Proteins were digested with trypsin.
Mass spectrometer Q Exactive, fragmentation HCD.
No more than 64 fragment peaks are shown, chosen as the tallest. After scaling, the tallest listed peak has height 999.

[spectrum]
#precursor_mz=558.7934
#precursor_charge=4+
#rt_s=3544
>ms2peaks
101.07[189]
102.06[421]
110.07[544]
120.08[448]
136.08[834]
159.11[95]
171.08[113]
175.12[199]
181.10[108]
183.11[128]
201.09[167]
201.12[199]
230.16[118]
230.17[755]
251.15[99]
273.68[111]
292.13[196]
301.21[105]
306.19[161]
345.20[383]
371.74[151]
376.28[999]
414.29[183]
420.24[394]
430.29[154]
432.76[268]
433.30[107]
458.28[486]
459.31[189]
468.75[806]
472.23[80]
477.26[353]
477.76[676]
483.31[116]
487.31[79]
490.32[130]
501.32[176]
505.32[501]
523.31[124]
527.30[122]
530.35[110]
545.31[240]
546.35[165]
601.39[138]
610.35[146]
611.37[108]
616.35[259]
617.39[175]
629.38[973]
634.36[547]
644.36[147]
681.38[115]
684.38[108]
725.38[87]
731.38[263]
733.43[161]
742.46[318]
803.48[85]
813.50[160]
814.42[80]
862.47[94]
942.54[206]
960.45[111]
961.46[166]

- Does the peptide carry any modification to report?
  Modified: yes (a TMT 6/10/11-plex tag on the N-terminus, oxidation on M15 and a TMT 6/10/11-plex tag on K16).

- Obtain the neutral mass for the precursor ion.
  First m/z − 1.00728, then × 4: 2231.144 Da.

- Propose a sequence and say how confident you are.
  (+229.16)-DLSADTEYQISVSAM(+15.99)K(+229.16)
Probability correct: 0.99

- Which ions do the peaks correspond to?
  101.07 is imm(Q) | 102.06 is imm(E) | 136.08 is imm(Y) | 230.17 is whole tag | 345.20 is b1 | 376.28 is y1 | 430.29 is a2 | 458.28 is b2 | 459.31 is y2-CH4SO | 523.31 is y2 | 527.30 is b3-H2O | 530.35 is y3-CH4SO | 545.31 is b3 | 616.35 is b4 | 681.38 is y4 | 731.38 is b5 | 803.48 is y6-CH4SO | 814.42 is b6-H2O | 961.46 is b7

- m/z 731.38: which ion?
  The signal at m/z 731.38 is annotated b5: the first 5 residues (DLSAD), charge 1+.

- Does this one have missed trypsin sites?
  Zero missed sites.

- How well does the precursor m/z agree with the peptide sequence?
  From the calculated m/z, 558.7922, an error of +2.1 ppm follows.

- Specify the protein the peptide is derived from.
  Collagen alpha-1(XII) chain (COL12A1, Q99715), residues 393 to 408.